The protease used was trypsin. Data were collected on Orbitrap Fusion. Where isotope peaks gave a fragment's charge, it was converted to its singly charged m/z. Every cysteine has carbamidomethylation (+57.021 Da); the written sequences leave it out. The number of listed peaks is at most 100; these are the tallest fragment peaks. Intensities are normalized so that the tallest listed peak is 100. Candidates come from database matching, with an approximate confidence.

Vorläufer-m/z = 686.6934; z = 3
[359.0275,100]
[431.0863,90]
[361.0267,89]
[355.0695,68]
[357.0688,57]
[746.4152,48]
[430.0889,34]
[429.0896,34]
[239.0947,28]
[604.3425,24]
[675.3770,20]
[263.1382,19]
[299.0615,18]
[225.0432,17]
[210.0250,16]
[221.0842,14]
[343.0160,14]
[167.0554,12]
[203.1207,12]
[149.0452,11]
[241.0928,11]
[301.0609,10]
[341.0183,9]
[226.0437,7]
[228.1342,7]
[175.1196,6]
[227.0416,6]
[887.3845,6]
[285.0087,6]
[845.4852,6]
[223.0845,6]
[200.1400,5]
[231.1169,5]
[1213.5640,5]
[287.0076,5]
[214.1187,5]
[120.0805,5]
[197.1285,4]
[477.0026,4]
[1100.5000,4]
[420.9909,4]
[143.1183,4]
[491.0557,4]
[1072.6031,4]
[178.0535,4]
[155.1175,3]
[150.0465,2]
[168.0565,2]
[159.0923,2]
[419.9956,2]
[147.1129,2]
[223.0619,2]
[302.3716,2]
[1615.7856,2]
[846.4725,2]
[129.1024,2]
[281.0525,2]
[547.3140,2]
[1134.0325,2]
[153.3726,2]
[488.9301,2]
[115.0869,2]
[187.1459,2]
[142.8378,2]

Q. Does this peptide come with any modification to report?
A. No, there is none to report.

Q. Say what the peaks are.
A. 175.1196: y1 +R; 547.3140: y5; 604.3425: y6 +G; 675.3770: y7 +A; 746.4152: y8 +A; 845.4852: y9 +V; 1072.6031: y11 +NL; 231.1169: b2 +VM; 887.3845: b9; 1100.5000: b11 +VN; 1213.5640: b12 +L; 203.1207: a2

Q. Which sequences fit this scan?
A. VMTSGPENAVNLVAAGSTLAR
Confidence: 99%

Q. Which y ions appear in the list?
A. y1, y5, y6, y7, y8, y9 and y11.